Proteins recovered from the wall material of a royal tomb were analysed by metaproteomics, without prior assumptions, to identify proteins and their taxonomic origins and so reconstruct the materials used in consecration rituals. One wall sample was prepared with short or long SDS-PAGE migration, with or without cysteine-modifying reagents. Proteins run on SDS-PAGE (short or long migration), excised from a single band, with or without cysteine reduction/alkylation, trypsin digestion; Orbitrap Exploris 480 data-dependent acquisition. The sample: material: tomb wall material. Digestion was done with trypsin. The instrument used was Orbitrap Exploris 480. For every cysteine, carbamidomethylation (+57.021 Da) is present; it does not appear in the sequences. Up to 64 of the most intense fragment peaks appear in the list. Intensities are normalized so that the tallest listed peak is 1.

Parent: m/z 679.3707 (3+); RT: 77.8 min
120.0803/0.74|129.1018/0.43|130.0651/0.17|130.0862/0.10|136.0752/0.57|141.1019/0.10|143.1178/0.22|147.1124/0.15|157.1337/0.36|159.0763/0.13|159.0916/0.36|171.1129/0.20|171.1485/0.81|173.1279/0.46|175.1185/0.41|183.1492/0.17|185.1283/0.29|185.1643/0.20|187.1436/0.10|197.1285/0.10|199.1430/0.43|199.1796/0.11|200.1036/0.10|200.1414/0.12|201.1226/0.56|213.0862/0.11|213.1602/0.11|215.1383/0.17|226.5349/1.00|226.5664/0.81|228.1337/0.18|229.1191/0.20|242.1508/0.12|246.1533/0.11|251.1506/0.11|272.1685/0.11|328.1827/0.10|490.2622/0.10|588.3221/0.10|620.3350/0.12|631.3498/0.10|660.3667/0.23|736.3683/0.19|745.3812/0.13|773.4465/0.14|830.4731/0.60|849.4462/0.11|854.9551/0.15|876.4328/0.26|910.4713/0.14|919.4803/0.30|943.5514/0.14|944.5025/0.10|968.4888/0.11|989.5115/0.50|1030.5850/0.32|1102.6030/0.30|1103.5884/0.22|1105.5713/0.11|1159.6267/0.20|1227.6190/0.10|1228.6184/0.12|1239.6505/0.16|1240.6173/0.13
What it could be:
* VVEELGGLHILMNNAGITR (confidence 99%)
PTMs: none | Intensity explained: 27% | Cleavages seen: 9 of 18 | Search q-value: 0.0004
Assignments: 175.12 -> y1+ | 631.35 -> y6+ | 745.38 -> y7+ | 876.43 -> y8+ | 989.51 -> y9+ | 1102.60 -> y10+ | 1239.65 -> y11+ | 620.34 -> y11++ | 854.96 -> y16++ | 919.48 -> y17++ | 199.14 -> b2+ | 328.18 -> b3+ | 910.47 -> y17-H2O++ | 171.15 -> a2+ | 228.13 -> internal LGG | 242.15 -> internal AGI